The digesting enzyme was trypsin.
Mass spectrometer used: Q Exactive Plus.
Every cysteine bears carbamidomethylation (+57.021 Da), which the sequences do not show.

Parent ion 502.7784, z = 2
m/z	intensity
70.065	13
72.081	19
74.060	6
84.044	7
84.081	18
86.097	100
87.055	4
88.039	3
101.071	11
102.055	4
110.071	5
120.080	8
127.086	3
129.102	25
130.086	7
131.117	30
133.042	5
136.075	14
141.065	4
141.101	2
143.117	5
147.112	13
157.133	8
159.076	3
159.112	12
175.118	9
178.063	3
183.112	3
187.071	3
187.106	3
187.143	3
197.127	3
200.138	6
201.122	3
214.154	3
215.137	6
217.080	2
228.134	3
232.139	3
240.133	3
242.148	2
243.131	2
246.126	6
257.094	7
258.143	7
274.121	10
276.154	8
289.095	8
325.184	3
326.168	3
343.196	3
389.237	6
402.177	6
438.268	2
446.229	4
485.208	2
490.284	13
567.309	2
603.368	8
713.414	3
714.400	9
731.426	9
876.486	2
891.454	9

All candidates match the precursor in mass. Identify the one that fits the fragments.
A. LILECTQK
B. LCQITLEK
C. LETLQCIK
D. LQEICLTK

Select B (LCQITLEK). Matching the b and y ions to the spectrum gives 3 for A, 10 for B, 4 for C and 4 for D.

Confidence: 0.99
Ion assignments:
  86.097 immonium L/I
  129.102 y1-H2O
  84.081 immonium K-NH3
  147.112 y1
  490.284 y4
  101.071 immonium Q
  274.121 b2
  891.454 y7
  731.426 y6
  714.400 y6-NH3
  289.095 internal-CQ
  603.368 y5
  276.154 y2
  130.086 y1-NH3
  84.044 immonium E-H2O
  258.143 y2-H2O
  246.126 a2
  74.060 immonium T
  389.237 y3
  215.137 internal-IT
  402.177 b3
  133.042 immonium C(cam)
  102.055 immonium E
  446.229 y7 2+
  713.414 y6-H2O
  325.184 internal-QIT-H2O
  187.143 internal-IT-CO
  197.127 internal-IT-H2O
  343.196 internal-QIT
  214.154 internal-QI-CO
  242.148 internal-QI
  243.131 internal-LE